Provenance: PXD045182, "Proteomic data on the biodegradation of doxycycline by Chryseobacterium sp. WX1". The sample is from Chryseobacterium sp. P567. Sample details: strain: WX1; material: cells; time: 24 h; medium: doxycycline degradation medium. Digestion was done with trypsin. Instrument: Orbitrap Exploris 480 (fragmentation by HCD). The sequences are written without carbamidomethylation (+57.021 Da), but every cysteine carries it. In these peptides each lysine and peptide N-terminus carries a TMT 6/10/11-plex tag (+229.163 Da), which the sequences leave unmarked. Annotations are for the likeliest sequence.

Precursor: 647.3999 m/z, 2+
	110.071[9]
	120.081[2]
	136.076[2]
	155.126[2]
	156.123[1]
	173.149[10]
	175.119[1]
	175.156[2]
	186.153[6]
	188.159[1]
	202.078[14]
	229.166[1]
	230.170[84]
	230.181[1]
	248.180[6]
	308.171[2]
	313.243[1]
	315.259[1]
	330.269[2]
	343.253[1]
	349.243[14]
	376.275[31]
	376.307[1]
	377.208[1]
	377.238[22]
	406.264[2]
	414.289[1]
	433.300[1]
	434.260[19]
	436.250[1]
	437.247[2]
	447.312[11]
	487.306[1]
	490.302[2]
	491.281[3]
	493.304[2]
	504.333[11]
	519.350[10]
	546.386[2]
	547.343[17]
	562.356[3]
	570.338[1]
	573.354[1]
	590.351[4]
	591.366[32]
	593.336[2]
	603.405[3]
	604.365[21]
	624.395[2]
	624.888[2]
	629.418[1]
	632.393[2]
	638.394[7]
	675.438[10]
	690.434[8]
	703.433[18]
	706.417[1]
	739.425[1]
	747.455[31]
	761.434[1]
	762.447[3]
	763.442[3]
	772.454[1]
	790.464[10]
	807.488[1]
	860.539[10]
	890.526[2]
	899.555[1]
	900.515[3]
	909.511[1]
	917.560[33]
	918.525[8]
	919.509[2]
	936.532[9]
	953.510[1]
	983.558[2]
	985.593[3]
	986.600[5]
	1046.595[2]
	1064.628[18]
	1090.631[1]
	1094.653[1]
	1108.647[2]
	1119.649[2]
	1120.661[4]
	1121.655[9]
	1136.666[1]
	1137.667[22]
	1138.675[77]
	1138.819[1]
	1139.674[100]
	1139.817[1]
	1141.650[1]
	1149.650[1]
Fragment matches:
- 120.081: imm. F
- 230.170: whole tag
- 349.243: a1
- 376.275: y1
- 377.238: b1
- 406.264: a2
- 434.260: b2
- 487.306: y2-NH3
- 504.333: y2
- 519.350: a3
- 547.343: b3
- 573.354: y3-H2O
- 591.366: y3
- 604.365: b4
- 638.394: parent-H2O++
- 675.438: a5
- 690.434: y4
- 703.433: b5
- 747.455: y5
- 772.454: b6-H2O
- 790.464: b6
- 860.539: y6
- 890.526: a7
- 899.555: y7-H2O
- 900.515: b7-H2O
- 917.560: y7
- 918.525: b7
Match: FGLGVSQK, near certain
Mods: only the fixed ones
Molecular formula: C54[13C]8H102N12[15N]2O15
Calculated monoisotopic mass: 1292.7858 Da
Precursor error: -0.4 ppm
Cleavages seen: 7 of 7
Source protein: Copper-binding protein MbnP-like domain-containing protein (EU348_12590, A0A411DNM6)
Residues: 131-138
Neutral mass: 1292.785 Da